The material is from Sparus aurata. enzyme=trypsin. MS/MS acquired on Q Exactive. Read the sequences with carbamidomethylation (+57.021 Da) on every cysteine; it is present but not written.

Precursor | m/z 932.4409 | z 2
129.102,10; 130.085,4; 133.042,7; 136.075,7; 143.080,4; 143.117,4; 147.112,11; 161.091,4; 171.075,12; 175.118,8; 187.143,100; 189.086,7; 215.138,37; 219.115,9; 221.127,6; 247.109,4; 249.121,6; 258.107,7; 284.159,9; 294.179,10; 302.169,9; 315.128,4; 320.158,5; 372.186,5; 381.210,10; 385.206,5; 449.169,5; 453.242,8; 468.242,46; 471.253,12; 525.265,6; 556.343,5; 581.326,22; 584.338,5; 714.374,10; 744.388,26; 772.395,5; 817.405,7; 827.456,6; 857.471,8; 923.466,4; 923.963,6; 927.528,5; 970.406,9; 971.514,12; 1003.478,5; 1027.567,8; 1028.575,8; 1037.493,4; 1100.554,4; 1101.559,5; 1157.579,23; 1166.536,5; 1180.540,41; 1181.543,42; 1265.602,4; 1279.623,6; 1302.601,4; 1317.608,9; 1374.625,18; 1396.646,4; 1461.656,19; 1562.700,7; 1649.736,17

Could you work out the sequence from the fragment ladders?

With m/z 932.4409 and charge 2+, the precursor has a neutral mass of 1862.867 Da.

Starting from water plus a proton (19.018), the y series reads from the C-terminus:
y1 147.112: +128.094 = K
y2 294.179: +147.067 = F
y3 381.210: +87.031 = S
y4 468.242: +87.032 = S
y5 581.326: +113.084 = L/I
y6 744.388: +163.062 = Y
y7 857.471: +113.083 = L/I
y8 971.514: +114.043 = N
y9 1100.554: +129.040 = E
y10 1157.579: +57.025 = G
y11 1317.608: +160.029 = C(+57.02)
y12 1374.625: +57.017 = G
y13 1461.656: +87.031 = S
y14 1562.700: +101.044 = T
y15 1649.736: +87.036 = S
Delta mass, final y ion to intact peptide (MH+): 214.14 = a gap that could be L/I + T

b series (read from the N-terminus; start 1.007, a proton):
b2 215.138: +214.131 = a gap that could be L/I + T
b3 302.169: +87.031 = S

Putting the steps together: <gap 214.131>STSGCGENLYLSSFK. This is not a full sequence. Leu and Ile weigh the same, so both are written L.

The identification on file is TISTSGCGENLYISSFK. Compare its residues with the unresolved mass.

214.131 = TI (calculated 214.132)
Calculated mass 1862.872 Da; observed 1862.867 Da.

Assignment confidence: high
Explained peaks:
  147.11 y1
  294.18 y2
  381.21 y3
  468.24 y4
  581.33 y5
  744.39 y6
  857.47 y7
  971.51 y8
  1100.55 y9
  1157.58 y10
  1317.61 y11
  1374.63 y12
  1461.66 y13
  1562.70 y14
  1649.74 y15
  215.14 b2
  302.17 b3
  129.10 y1-H2O
  130.09 y1-NH3
  284.16 b3-H2O
  385.21 b4-H2O
  187.14 a2
  161.09 int ST-CO
  171.08 int ST-H2O
  189.09 int ST
  133.04 immonium C(cam)
  136.08 immonium Y
  1101.56 y9 isotope
Probably co-isolated: VLSGGGLVPIGGSEDTGGYK, charge 2, m/z 931.98; its peaks: b6 471.25, y5 525.27, b7 584.34, y10 970.41, y12 1180.54